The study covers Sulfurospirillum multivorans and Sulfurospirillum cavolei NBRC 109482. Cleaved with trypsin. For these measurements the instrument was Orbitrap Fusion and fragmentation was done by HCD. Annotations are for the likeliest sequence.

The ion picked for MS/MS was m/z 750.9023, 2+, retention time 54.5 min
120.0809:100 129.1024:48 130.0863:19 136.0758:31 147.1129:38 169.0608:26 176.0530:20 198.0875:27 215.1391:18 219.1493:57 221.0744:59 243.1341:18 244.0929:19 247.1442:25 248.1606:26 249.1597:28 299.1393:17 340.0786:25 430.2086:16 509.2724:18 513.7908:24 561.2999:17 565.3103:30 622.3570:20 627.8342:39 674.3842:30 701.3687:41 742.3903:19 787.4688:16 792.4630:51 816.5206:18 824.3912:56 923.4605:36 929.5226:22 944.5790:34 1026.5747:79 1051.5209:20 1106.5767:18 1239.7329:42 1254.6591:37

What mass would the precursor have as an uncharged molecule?
Neutral mass = 2 × (m/z − 1.00728) = 1499.790 Da.

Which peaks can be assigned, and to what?
ion	m/z
y1	147.1129
y2	248.1606
y4	509.2724
y5	622.3570
y7	792.4630
y8	929.5226
y9	1026.5747
y9++	513.7908
y12	1254.6591
y12++	627.8342
y13++	701.3687
b2	247.1442
b11	1106.5767
y1-H2O	129.1024
y1-NH3	130.0863
a2	219.1493
p-NH3++	742.3903
imm F	120.0809

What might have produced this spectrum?
VFGGNPHGILNFTK (confidence 0.99)